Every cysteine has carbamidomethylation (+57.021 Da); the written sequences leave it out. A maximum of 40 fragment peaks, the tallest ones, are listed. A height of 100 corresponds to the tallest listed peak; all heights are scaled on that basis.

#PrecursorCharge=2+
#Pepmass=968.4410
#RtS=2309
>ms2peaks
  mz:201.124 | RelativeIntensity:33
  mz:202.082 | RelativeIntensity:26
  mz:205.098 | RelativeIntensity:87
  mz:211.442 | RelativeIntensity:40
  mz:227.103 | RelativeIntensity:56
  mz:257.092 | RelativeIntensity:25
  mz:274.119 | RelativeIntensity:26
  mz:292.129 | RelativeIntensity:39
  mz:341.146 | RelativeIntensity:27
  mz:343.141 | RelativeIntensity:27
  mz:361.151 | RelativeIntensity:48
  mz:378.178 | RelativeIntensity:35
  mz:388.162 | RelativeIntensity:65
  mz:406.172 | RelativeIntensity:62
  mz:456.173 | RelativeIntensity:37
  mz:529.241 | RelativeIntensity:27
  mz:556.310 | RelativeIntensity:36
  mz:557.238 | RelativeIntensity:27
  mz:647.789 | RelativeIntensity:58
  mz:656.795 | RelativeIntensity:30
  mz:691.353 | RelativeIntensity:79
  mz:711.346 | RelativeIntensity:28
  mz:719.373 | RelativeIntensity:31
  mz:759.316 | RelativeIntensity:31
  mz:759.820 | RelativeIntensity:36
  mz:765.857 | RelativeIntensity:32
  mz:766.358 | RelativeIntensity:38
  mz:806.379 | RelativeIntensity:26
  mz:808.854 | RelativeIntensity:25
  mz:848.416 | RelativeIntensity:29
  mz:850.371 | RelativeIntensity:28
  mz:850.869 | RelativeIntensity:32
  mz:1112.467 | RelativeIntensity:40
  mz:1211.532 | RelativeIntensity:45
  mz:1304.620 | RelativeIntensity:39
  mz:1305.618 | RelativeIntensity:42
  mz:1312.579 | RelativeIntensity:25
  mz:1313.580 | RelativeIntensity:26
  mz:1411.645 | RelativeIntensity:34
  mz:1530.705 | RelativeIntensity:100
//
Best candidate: NDPELM[Oxidation]ATEIDPQYQR [toss-up, 60%]
Precursor neutral mass: 1934.867 Da
Fragment ions: a_2 (202.082); b_4 (456.173); y_5 (691.353); y_6 (806.379)

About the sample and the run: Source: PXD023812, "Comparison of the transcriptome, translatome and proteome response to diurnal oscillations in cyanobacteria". Origin (species): Synechocystis sp. PCC 6803 substr. GT-I. The study asks why oscillating transcription under day-night cycles does not translate into oscillating protein levels in cyanobacteria. Synechocystis sp. PCC 6803 was grown in a turbidostat photobioreactor under an artificial sinusoidal day-night light regime and sampled at five diurnal time points in duplicate. The runs are the shotgun proteomics layer of a transcriptome, translatome and proteome comparison. The sample: strain: PCC 6803 substrain GT-I; material: cells; medium: BG-11; setting: turbidostat photobioreactor, artificial day-night light regime, 7% CO2. Digestion protease: trypsin. Instrument: Q Exactive HF; fragmentation: HCD.